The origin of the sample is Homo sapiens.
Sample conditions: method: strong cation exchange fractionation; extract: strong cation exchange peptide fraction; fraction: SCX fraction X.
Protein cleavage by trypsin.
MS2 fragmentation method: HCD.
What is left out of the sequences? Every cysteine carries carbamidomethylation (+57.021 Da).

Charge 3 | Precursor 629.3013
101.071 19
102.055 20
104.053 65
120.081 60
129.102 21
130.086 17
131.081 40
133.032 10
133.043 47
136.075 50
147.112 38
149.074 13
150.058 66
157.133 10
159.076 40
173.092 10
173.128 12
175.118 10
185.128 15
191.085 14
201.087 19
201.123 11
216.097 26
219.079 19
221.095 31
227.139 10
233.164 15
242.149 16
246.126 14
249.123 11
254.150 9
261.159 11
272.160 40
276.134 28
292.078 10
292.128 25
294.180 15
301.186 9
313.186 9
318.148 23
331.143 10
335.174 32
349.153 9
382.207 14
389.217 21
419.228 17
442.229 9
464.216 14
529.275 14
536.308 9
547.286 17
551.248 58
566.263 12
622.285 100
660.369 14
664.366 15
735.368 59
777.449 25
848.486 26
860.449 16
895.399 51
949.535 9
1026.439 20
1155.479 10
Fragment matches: 147.11 [y1] | 335.17 [y3] | 464.22 [y4] | 551.25 [y5] | 622.29 [y6] | 735.37 [y7] | 895.40 [y8] | 1026.44 [y9] | 1155.48 [y10] | 159.08 [b2] | 272.16 [b3] | 419.23 [b4] | 547.29 [b5] | 660.37 [b6] | 860.45 [b8] | 129.10 [y1-18] | 130.09 [y1-17] | 318.15 [y3-17] | 254.15 [b3-18] | 529.28 [b5-18] | 131.08 [a2] | 157.13 [int. AL-28] | 173.09 [int. AE-28] | 185.13 [int. AL] | 201.09 [int. AE] | 233.16 [int. LF-28] | 242.15 [int. QL] | 261.16 [int. LF] | 276.13 [int. FQ] | 292.08 [int. MC] | 313.19 [int. QLA] | 389.22 [int. LFQ] | 442.23 [int. QLAE] | 101.07 [imm(Q)] | 102.06 [imm(E)] | 104.05 [imm(M)] | 120.08 [imm(F)] | 133.04 [imm(C(cam))]
Interpretation: SALFQLAEMCLASEGMK (0.99)
Modified residues: only the fixed ones
Chemical formula: C80H132N20O26S3
Matched intensity: 68%
From protein: HMG box transcription factor BBX (BBX, Q8WY36)
Position in protein: 295-311
Species: Homo sapiens
Measured neutral mass: 1884.882 Da
Stretches of unproven order: S1-A2, G15-M16